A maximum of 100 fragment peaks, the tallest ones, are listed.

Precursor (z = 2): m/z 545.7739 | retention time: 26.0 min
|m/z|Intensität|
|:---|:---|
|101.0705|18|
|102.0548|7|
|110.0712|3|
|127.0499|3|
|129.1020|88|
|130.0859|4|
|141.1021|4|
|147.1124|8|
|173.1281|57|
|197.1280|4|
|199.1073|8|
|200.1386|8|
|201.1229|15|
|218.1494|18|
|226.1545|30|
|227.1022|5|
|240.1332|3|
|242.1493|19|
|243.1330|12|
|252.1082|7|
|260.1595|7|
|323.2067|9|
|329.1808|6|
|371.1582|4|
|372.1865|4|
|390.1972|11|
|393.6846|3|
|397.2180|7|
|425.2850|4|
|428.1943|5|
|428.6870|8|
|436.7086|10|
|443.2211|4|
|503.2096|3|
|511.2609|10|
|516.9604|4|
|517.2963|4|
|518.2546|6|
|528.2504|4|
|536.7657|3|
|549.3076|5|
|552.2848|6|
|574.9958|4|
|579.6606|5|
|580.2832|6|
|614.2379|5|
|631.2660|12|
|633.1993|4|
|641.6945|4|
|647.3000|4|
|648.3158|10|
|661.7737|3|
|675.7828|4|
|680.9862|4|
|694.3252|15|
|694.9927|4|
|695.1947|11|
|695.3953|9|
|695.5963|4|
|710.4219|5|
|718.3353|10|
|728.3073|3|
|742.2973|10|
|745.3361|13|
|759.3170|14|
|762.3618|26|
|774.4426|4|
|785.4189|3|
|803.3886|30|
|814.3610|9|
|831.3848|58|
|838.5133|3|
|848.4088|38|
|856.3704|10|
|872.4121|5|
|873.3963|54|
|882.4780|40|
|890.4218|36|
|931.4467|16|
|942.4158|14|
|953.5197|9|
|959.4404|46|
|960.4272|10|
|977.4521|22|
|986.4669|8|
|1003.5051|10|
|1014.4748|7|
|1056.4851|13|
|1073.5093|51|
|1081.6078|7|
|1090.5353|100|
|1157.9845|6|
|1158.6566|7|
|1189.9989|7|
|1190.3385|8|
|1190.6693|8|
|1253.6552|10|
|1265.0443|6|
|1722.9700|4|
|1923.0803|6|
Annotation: 260.1595 = y2 +QL; 397.2180 = y3 +H; 511.2609 = y4 +N; 648.3158 = y5 +H; 762.3618 = y6 +N; 890.4218 = y7 +Q; 1003.5051 = y8 +L; 201.1229 = b2 +SL; 329.1808 = b3 +Q; 443.2211 = b4 +N; 580.2832 = b5 +H; 694.3252 = b6 +N; 831.3848 = b7 +H; 959.4404 = b8 +Q; 242.1493 = y2-H2O; 243.1330 = y2-NH3; 745.3361 = y6-NH3; 873.3963 = y7-NH3; 814.3610 = b7-NH3; 942.4158 = b8-NH3; 173.1281 = a2; 552.2848 = a5; 803.3886 = a7; 931.4467 = a8; 536.7657 = prec-H2O 2+; 1090.5353 = prec; 503.2096 = internal NHNH; 101.0705 = Q immonium; 110.0712 = H immonium
Sequence: SLQNHNHQL (prob. 0.99)
Molecular formula: C45H71N17O15; Calculated monoisotopic mass: 1089.5316 Da; Explained intensity: 47%; Cleavages seen: 8 of 8; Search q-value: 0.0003; Observed mass: 1089.533 Da; Order not fixed by the main ion series: none

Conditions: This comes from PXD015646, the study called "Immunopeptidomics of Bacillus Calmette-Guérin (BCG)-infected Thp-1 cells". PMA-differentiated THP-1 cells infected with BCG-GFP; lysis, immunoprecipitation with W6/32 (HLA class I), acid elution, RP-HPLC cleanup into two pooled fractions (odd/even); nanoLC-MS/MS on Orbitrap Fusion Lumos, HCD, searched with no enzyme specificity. Sample details: organism: Homo sapiens infected with Mycobacterium bovis BCG; strain: THP-1; material: macrophage-like cells (PMA-differentiated); treatment: infection with BCG-GFP; extract: HLA class I-bound peptides (W6/32 immunoprecipitation); fraction: pooled odd HPLC fractions. Proteolytic digestion was not part of the sample preparation. Spectrometer: Orbitrap Fusion Lumos.